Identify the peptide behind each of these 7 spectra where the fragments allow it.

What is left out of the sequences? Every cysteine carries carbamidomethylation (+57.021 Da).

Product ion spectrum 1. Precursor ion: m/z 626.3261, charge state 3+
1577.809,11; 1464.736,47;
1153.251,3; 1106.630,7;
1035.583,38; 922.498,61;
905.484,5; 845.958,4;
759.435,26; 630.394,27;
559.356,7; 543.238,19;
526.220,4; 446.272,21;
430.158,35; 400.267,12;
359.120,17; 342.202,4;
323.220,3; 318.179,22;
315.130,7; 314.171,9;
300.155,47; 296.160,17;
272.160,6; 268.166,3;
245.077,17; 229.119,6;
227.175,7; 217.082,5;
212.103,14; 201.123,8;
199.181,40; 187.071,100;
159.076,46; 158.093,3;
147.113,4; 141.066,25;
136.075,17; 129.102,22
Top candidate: GEIIDENALYEALKNGK - 0.99
PTMs: none; Monoisotopic mass: 1875.9578 Da; Intensity explained: 88%; Backbone bonds with an ion: 12 of 16; From protein: 2-hydroxyacid dehydrogenase (NVIE_016370, A0A060HH33); Location: 238-254; Neutral mass: 1875.956 Da; Residues whose order the peaks leave open: G1-E2, D5-N7, N15-G16
Annotation: 129.10 y(1)-H2O; 136.08 imm. Y; 147.11 y(1); 159.08 a(2); 187.07 b(2); 199.18 internal-II-CO; 201.12 internal-ID-CO; 217.08 internal-DE-CO; 227.18 internal-II; 229.12 internal-ID; 245.08 internal-DE; 272.16 a(3); 296.16 internal-EAL-H2O; 300.16 b(3); 314.17 internal-EAL; 315.13 internal-ENA; 318.18 y(3); 342.20 internal-IID; 359.12 internal-DEN; 430.16 internal-DENA; 446.27 y(4); 559.36 y(5); 630.39 y(6); 759.44 y(7); 845.96 y(15)^2+; 922.50 y(8); 1035.58 y(9); 1106.63 y(10); 1464.74 y(13); 1577.81 y(14)

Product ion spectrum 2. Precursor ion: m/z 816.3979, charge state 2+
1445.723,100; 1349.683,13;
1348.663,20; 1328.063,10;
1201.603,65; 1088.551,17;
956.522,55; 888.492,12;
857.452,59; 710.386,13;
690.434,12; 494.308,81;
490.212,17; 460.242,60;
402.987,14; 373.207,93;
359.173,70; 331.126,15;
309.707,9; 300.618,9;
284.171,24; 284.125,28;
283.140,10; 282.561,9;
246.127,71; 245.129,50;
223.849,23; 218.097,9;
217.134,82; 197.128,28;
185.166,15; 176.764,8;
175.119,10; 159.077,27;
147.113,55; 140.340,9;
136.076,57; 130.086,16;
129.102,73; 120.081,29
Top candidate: DAPFNMVFHLSPEK - 0.99
PTMs: none; Monoisotopic mass: 1630.7814 Da; Intensity explained: 66%; Backbone bonds with an ion: 9 of 13; From protein: Putative UDP-glucose-hexose-1-phosphate uridylyltransferase (galT, A0A060HP03); Location: 277-290; Neutral mass: 1630.781 Da; Residues whose order the peaks leave open: D1-A2, N5-M6, H9-L10, P12-E13
Annotation: 120.08 imm. F; 129.10 y(1)-H2O; 130.09 y(1)-NH3; 147.11 y(1); 159.08 a(2); 217.13 internal-PF-CO; 245.13 internal-PF; 284.13 b(3); 359.17 internal-PFN; 373.21 y(3); 460.24 y(4); 490.21 internal-PFNM; 710.39 y(6); 857.45 y(7); 956.52 y(8); 1201.60 y(10); 1348.66 y(11); 1445.72 y(12)

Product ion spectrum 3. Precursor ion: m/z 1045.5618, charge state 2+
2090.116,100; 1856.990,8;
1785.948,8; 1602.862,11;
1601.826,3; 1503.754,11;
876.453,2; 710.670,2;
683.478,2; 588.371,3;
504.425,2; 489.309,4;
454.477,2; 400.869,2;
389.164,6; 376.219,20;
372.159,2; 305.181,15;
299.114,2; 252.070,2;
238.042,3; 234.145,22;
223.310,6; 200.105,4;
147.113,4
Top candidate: SATEVASMILRIDDVIAASK - 0.90
PTMs: none; Monoisotopic mass: 2089.1089 Da; Intensity explained: 78%; Backbone bonds with an ion: 7 of 19; From protein: Archaeal thermosome (ths5, A0A060HJE7); Location: 512-531; Neutral mass: 2089.109 Da; Residues whose order the peaks leave open: S1-E4, V5-D14
Annotation: 147.11 y(1); 234.15 y(2); 305.18 y(3); 376.22 y(4); 389.16 b(4); 489.31 y(5); 588.37 y(6); 1601.83 b(15); 1785.95 b(17); 1856.99 b(18); 2090.12 precursor

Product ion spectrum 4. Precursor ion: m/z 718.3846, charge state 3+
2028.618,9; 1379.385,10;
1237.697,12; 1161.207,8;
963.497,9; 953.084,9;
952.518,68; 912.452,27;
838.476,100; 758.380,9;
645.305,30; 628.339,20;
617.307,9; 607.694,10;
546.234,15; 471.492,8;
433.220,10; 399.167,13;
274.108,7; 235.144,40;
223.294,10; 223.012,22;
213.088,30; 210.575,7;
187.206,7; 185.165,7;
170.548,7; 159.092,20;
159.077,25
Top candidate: ASPDWFVIATINPLSHVGTK - 0.90
PTMs: none; Monoisotopic mass: 2152.1317 Da; Intensity explained: 63%; Backbone bonds with an ion: 5 of 19; From protein: Putative NorQ like ATPase (NVIE_017710, A0A060HLD6); Location: 140-159; Neutral mass: 2152.132 Da; Residues whose order the peaks leave open: A1-S2, P3-I8, A9-I11, P13-L14, S15-K20
Annotation: 159.08 b(2); 159.09 imm. W; 213.09 internal-PD; 399.17 internal-PDW; 433.22 internal-WFV; 546.23 internal-PDWF; 628.34 y(6); 645.31 internal-PDWFV; 758.38 internal-PDWFVI; 838.48 y(8); 952.52 y(9); 1237.70 y(12)

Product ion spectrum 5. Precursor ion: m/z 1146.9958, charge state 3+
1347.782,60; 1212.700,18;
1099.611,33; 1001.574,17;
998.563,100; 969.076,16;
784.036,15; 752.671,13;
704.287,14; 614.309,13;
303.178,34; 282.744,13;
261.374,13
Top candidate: VRINNIPAELVQPEVAKELLLTPLTLVGDQR - 0.60
Neutral mass: 3437.966 Da
Annotation: 303.18 y(2); 998.56 y(9); 1099.61 y(10); 1212.70 y(11); 1347.78 b(12)

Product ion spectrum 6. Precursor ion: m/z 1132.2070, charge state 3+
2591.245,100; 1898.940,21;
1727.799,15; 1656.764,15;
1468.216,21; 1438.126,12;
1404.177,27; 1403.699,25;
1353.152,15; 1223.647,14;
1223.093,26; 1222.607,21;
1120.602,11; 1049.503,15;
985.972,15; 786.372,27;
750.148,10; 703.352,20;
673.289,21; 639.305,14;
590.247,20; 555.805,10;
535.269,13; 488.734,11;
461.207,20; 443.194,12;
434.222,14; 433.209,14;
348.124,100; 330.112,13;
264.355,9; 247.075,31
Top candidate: MDTLETIFSMQKELAGMMDLSRYPATTEGK - 0.90
PTMs: none; Monoisotopic mass: 3393.5965 Da; Intensity explained: 66%; Backbone bonds with an ion: 12 of 29; From protein: dUTPase superfamily protein (NVIE_004260, A0A060HM14); Location: 1-30; Neutral mass: 3393.599 Da; Residues whose order the peaks leave open: M1-D2, T6-I7, S9-Q11, K12-L14, G16-Y23, P24-A25, T27-K30
Annotation: 247.08 b(2); 330.11 b(3)-H2O; 348.12 b(3); 433.21 a(4); 434.22 y(4); 443.19 b(4)-H2O; 461.21 b(4); 535.27 y(5); 590.25 b(5); 673.29 b(6)-H2O; 703.35 y(7); 786.37 b(7)-H2O; 1049.50 y(19)^2+; 1222.61 y(22)^2+; 1656.76 y(15); 1727.80 y(16); 2591.25 y(23)

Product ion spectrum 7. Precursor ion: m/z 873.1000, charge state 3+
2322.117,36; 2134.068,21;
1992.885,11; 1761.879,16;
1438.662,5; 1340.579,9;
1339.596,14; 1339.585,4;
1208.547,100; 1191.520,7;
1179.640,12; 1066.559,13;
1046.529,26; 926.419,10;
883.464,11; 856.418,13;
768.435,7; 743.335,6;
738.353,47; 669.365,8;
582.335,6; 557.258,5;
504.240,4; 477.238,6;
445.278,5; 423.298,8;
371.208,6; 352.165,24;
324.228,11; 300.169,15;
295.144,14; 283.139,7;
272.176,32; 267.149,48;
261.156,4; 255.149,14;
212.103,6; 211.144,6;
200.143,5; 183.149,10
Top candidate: WLAEQDLPILVMPNAGMPHNEGGK - 0.99
PTMs: none; Monoisotopic mass: 2616.2829 Da; Intensity explained: 56%; Backbone bonds with an ion: 12 of 23; From protein: methionine synthase (metH1, A0A060HUY2); Location: 242-265; Neutral mass: 2616.278 Da; Residues whose order the peaks leave open: W1-L2, E4-D6, P8-I9, P13-A15, G16-M17, P18-H19, N20-E21, G22-K24
Annotation: 183.15 internal-LP-CO; 211.14 internal-LP; 212.10 internal-PN; 261.16 y(3); 272.18 a(2); 283.14 internal-PNA; 300.17 b(2); 324.23 internal-LPI; 371.21 b(3); 423.30 internal-PILV; 504.24 y(5); 738.35 y(7); 743.34 b(6); 856.42 b(7); 926.42 y(9); 1066.56 b(9); 1179.64 b(10); 1191.52 y(12)-NH3; 1208.55 y(12); 1339.59 y(13); 1438.66 y(14); 1761.88 y(17)

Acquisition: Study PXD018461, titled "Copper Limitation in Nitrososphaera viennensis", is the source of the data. The sample was obtained from Nitrososphaera viennensis EN76. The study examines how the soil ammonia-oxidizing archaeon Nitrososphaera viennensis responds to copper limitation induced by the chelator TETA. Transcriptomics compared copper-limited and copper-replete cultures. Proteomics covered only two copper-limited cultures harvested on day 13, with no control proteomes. The digesting enzyme was trypsin. The instrument in this experiment was Q Exactive Plus. These are deconvoluted peaks, so an ion of higher charge, the precursor included, can appear at its 1+ m/z.